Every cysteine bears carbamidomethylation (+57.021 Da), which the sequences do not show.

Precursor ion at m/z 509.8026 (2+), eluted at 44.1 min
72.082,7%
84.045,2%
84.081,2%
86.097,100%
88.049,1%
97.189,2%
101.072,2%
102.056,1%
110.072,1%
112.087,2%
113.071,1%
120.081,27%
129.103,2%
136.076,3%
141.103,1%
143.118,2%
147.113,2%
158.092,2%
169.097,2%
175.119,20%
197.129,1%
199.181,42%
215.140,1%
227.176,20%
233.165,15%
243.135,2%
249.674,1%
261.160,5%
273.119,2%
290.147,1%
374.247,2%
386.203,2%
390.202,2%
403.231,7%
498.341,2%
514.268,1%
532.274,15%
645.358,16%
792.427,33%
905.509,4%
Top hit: LLFIELDR, 99%
Molecular formula: C48H79N11O13; Theoretical neutral mass: 1017.5859 Da; Precursor mass error: +4.7 ppm; Explained intensity: 91%; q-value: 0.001; Source protein: Pro-phenoloxidase 2 (PPO2, C0LV92); Protein positions: 527-534; Measured neutral mass: 1017.591 Da; Order not shown by the fragments: none
Matched peaks:
84.045 imm(E-H2O)
86.097 imm(L/I)
102.056 imm(E)
112.087 imm(R-NH3)
120.081 imm(F)
158.092 y1-NH3
175.119 y1
199.181 a2
215.140 IE-CO internal
227.176 b2
233.165 LF-CO internal
243.135 IE internal
261.160 LF internal
273.119 y2-NH3
290.147 y2
374.247 b3
386.203 y3-NH3
390.202 FIE internal
403.231 y3
514.268 y4-H2O
532.274 y4
645.358 y5
792.427 y6
905.509 y7

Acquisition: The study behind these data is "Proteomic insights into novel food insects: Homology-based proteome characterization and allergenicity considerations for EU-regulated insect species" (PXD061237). Sample details: material: dried whole insect powder. Cleavage enzyme: trypsin. The instrument was Q Exactive HF.